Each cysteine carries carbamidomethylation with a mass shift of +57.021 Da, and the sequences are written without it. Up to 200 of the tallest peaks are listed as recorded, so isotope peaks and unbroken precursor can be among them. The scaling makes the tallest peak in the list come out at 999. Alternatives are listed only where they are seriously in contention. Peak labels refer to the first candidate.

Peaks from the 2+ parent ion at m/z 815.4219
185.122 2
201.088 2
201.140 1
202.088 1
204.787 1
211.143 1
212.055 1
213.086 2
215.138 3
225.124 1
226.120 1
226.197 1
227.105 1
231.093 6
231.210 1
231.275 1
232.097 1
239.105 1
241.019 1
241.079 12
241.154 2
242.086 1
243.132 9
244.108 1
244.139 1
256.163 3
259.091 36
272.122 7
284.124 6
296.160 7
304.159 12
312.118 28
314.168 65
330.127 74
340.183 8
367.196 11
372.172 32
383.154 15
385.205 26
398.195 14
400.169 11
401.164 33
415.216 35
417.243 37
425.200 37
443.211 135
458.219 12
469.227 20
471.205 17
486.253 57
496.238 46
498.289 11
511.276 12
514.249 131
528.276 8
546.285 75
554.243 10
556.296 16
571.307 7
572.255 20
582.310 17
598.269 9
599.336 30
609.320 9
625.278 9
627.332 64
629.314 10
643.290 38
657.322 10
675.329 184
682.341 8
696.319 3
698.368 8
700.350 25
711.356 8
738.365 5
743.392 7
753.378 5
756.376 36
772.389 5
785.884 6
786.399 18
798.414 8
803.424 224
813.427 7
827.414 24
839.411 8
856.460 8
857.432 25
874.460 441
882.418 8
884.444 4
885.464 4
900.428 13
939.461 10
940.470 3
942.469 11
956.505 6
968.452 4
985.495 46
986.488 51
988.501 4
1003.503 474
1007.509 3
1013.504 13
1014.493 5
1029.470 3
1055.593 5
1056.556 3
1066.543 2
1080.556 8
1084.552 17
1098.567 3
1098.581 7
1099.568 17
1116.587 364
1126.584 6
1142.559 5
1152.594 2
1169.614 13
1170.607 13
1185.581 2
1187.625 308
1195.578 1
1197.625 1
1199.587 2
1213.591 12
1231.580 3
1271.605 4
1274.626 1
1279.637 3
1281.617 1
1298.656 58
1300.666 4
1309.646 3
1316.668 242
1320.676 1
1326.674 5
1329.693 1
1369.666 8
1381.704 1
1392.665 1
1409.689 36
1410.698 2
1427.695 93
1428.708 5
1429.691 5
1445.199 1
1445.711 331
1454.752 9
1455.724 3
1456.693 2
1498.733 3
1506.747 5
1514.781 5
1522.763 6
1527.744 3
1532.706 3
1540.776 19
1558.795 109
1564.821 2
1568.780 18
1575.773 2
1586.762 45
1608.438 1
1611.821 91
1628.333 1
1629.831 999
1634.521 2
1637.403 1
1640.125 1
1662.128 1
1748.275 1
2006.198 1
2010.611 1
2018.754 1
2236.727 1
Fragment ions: y2 304.159 | y3 417.243 | y4 546.285 | y5 675.329 | y6 803.424 | y7 874.460 | y8 1003.503 | y9 1116.587 | y10 1187.625 | y11 1316.668 | y12 1445.711 | y13 1558.795 | b3 314.168 | b4 443.211 | b5 514.249 | b6 627.332 | b7 756.376 | b8 827.414 | b10 1084.552 | b11 1213.591 | b12 1326.674 | b13 1455.724 | y4-H2O 528.276 | y5-H2O 657.322 | y6-NH3 786.399 | y7-NH3 857.432 | y8-H2O 985.495 | y9-H2O 1098.581 | y9-NH3 1099.568 | y10-H2O 1169.614 | y11-H2O 1298.656 | y12-H2O 1427.695 | y13-H2O 1540.776 | b3-H2O 296.160 | b4-H2O 425.200 | b5-H2O 496.238 | b6-H2O 609.320 | b7-H2O 738.365 | b10-H2O 1066.543 | b11-H2O 1195.578 | b12-NH3 1309.646 | a4 415.216 | a5 486.253 | a6 599.336 | a10 1056.556 | precursor 1629.831 | EA internal 201.088 | LE-CO internal 215.138 | LE-H2O internal 225.124 | EE-H2O internal 241.079 | LE internal 243.132 | EE internal 259.091 | EEA-H2O internal 312.118 | EEA internal 330.127 | ALEA internal 385.205 | y10-H2O iso1 1170.607 | y12-H2O iso1 1428.708
Plausible peptides:
1) ALEEALEAKEELER: confident, 99%
Precursor mass error: +2.2 ppm
Explained intensity: 85%
Backbone bonds with an ion: 13 of 13

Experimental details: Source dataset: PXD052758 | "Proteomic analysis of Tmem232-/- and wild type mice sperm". Source species: Mus musculus. Recorded for this sample: material: sperm from caudal epididymis; time: 8 weeks old; multiplexed genotypes: Tmem232 knockout and wild type. The proteins had been digested by trypsin. Which instrument? timsTOF Pro. Fragments with a clear isotope pattern were recalculated as singly charged ions.